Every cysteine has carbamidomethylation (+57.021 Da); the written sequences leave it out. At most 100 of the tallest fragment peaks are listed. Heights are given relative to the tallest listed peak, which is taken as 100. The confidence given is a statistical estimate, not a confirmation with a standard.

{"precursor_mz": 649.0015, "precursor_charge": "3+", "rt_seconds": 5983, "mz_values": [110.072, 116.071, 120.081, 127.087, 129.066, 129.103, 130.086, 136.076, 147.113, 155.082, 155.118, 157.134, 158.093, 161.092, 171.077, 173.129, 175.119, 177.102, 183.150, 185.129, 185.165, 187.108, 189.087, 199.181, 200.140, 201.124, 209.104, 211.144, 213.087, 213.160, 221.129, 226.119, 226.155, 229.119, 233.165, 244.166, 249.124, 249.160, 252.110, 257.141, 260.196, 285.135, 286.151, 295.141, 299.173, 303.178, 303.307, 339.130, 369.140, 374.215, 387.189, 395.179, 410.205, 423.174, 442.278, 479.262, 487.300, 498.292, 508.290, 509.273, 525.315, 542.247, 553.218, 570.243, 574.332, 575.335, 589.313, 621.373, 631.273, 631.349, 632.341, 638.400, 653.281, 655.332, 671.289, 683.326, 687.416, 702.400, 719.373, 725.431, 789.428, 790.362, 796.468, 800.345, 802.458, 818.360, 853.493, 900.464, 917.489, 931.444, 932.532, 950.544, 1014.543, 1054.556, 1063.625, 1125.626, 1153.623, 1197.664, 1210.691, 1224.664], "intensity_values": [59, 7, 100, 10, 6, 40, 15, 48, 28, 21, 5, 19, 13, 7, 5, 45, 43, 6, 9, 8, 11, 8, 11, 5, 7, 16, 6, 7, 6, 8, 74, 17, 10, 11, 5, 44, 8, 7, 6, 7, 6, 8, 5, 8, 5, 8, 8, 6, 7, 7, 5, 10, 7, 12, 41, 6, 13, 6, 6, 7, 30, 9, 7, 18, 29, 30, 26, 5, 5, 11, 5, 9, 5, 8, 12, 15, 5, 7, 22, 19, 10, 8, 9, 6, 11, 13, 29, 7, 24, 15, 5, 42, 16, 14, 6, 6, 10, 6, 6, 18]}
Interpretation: TFGNNHFLPGASLM[Oxidation]GPLR
Confidence in the match: 99%
Modifications: oxidation on M14 | Formula: C87H133N25O24S | Theoretical neutral mass: 1943.9676 Da | Mass error: +7.7 ppm | Bonds covered: 10 of 17 | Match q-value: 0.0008 | Protein: UDP-glucuronosyltransferase 1A6 (Ugt1a6, Q64435) | Taxon: Mus musculus | Order not fixed by the main ion series: T1-F2, G3-H6, G10-A11, G15-L17
Identified fragments:
* 120.081 = imm F
* 221.129 = a2
* 110.072 = imm H
* 175.119 = y1
* 950.544 = y10-CH4SO
* 442.278 = y4
* 525.315 = y5-CH4SO
* 853.493 = y9-CH4SO
* 589.313 = y5
* 917.489 = y9
* 725.431 = y7-CH4SO
* 226.119 = int. PGA
* 1014.543 = y10
* 931.444 = b8
* 818.360 = b7
* 158.093 = y1-NH3
* 423.174 = int. GNNH
* 671.289 = b6
* 789.428 = y7
* 638.400 = y6-CH4SO
* 796.468 = y8-CH4SO
* 249.124 = b2
* 790.362 = a7
* 900.464 = y9-NH3
* 702.400 = y6
* 800.345 = b7-H2O
* 1063.625 = y11-CH4SO
* 1210.691 = y12-CH4SO
* 653.281 = b6-H2O

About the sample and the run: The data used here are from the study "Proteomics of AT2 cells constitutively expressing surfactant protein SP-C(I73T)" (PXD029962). Organism of origin: Mus musculus. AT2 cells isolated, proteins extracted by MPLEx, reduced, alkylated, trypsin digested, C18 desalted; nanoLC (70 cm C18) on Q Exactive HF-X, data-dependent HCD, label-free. Sample conditions: strain: C57BL/6J; material: isolated lung alveolar type 2 cells; genotype: Sftpc I73T knock-in with Emc3 deletion in AT2 cells (I73T/CreERT;Emc3 flox/flox). Protein cleavage by trypsin. The peptide ions were fragmented by HCD.